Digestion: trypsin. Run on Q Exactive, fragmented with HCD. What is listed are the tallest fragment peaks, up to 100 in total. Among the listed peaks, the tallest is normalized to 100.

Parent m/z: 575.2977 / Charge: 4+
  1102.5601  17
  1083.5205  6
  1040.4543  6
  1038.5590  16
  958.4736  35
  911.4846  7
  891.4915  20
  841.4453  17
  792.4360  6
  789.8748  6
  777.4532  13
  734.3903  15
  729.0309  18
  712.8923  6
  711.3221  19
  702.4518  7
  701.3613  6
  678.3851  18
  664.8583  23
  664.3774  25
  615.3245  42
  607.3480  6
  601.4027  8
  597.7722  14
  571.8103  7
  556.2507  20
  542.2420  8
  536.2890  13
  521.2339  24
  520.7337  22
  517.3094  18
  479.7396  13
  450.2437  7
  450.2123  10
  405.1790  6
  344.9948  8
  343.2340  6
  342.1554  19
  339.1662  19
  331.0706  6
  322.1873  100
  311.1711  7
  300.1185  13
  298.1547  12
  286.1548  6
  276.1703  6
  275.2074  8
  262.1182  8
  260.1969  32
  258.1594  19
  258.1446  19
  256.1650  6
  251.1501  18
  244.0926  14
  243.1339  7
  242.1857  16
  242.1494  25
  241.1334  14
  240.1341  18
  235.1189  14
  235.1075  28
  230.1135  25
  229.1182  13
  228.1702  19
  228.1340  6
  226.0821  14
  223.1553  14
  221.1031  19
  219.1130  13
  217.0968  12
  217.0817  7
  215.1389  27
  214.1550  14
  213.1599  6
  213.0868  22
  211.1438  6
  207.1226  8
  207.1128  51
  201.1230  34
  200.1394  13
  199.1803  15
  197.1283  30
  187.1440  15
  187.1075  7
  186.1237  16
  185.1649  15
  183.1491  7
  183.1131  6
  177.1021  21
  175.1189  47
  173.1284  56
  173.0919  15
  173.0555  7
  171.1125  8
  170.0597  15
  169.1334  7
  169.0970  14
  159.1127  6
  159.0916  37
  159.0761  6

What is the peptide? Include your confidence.
1. ISGIM(+15.99)HIENGKFNYAM(+15.99)SILK (0.99)

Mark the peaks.
260.1969  y2
187.1440  y3++
607.3480  y5
678.3851  y6
841.4453  y7
1102.5601  y9
701.3613  y12++
729.0309  y19+++
201.1230  b2
258.1446  b3
242.1857  y2-H2O
777.4532  y7-CH4SO
891.4915  y8-CH4SO
1038.5590  y9-CH4SO
183.1131  b2-H2O
240.1341  b3-H2O
173.1284  a2

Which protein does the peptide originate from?
Inosine monophosphate cyclohydrolase-like domain-containing protein (RIL182_03083, A0AAQ2Z8L9), residues 125 to 144; it is shared, with other genes numbering 1.

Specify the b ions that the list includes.
b2 and b3.

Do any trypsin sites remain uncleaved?
Yes; the enzyme missed 1, after K11.

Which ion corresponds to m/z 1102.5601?
The peak at m/z 1102.5601 belongs to y9, i.e. the last 9 residues (FNYAMSILK), charge 1+.